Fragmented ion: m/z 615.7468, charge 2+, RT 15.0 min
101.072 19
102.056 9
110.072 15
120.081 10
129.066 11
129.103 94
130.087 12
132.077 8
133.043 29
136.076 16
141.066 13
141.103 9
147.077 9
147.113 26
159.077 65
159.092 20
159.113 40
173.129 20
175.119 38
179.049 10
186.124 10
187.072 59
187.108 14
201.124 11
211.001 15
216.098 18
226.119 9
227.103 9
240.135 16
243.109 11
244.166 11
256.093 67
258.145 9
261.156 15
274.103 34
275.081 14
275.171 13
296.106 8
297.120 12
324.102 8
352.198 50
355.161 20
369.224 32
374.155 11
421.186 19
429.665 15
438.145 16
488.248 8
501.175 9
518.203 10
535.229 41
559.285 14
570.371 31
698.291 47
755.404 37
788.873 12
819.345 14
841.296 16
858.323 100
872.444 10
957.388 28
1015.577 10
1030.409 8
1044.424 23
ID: DASVC(+57.02)YNC(+57.02)NK, 0.99
Chemical formula: C48H75N15O19S2; Calculated monoisotopic mass: 1229.4805 Da; Explained intensity: 61%; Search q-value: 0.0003; Measured neutral mass: 1229.479 Da; Termini: one end was not made by the enzyme
Fragment annotation:
101.072 19 unassigned
102.056 9 unassigned
110.072 15 unassigned
120.081 10 unassigned
129.066 11 unassigned
129.103 94 y1-H2O
130.087 12 y1-NH3
132.077 8 unassigned
133.043 29 imm(C(cam))
136.076 16 imm(Y)
141.066 13 unassigned
141.103 9 unassigned
147.077 9 unassigned
147.113 26 y1
159.077 65 a2
159.092 20 unassigned
159.113 40 SV-CO internal
173.129 20 unassigned
175.119 38 unassigned
179.049 10 unassigned
186.124 10 unassigned
187.072 59 b2
187.108 14 SV internal
201.124 11 unassigned
211.001 15 unassigned
216.098 18 unassigned
226.119 9 unassigned
227.103 9 unassigned
240.135 16 ASV-H2O internal
243.109 11 unassigned
244.166 11 unassigned
256.093 67 b3-H2O
258.145 9 ASV internal
261.156 15 y2
274.103 34 b3
275.081 14 NC(+57.02) internal
275.171 13 unassigned
296.106 8 C(+57.02)Y-CO internal
297.120 12 unassigned
324.102 8 C(+57.02)Y internal
352.198 50 unassigned
355.161 20 b4-H2O
369.224 32 unassigned
374.155 11 unassigned
421.186 19 y3
429.665 15 y6++
438.145 16 C(+57.02)YN internal
488.248 8 unassigned
501.175 9 unassigned
518.203 10 y4-NH3
535.229 41 y4
559.285 14 unassigned
570.371 31 unassigned
698.291 47 y5
755.404 37 unassigned
788.873 12 unassigned
819.345 14 unassigned
841.296 16 y6-NH3
858.323 100 y6
872.444 10 unassigned
957.388 28 y7
1015.577 10 unassigned
1030.409 8 unassigned
1044.424 23 y8

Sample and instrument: Source species: Actinia fragacea. Enzymatic digestion was performed using trypsin. Spectra were acquired by HCD fragmentation; the instrument was Q Exactive HF.